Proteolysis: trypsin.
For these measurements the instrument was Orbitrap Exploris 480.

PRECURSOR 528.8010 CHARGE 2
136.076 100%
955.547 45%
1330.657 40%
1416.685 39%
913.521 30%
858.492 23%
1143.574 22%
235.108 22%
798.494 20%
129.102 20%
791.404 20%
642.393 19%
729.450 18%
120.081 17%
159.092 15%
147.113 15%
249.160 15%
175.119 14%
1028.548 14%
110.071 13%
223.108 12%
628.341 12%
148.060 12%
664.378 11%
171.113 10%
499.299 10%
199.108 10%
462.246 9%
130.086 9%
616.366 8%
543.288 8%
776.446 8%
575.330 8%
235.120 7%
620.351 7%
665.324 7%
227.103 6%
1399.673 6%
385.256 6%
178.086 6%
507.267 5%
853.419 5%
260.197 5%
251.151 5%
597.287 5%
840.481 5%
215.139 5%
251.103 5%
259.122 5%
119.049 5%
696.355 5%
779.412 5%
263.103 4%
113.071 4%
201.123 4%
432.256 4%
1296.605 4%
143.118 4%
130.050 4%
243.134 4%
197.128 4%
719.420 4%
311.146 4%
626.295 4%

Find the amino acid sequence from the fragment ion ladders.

Precursor m/z = 528.8010, charge = 2+, neutral mass = 1055.587 Da.

y series, read from the C-terminus, starting from water plus a proton (19.018):
y1 147.113: +128.095 = K
y2 260.197: +113.084 = L/I
y? 616.366: +356.169 = an unresolved gap
y? 729.450: +113.084 = L/I
y? 858.492: +129.042 = E
y? 955.547: +97.055 = P
Step from the last y ion to MH+: 101.05 = T

Putting the steps together: TPEL<gap 356.169>LK. This is not a full sequence. L stands for leucine or isoleucine, which have the same mass.

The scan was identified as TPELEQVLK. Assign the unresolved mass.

356.169: EQV, 356.170 by calculation
The peptide's calculated mass is 1055.586 Da.

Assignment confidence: 99%
Labelled peaks: 129.102 = y1-H2O+ | 130.086 = y1-NH3+ | 147.113 = y1+ | 171.113 = a2+ | 199.108 = b2+ | 260.197 = y2+ | 616.366 = y5+ | 729.450 = y6+ | 840.481 = y7-H2O+ | 858.492 = y7+ | 955.547 = y8+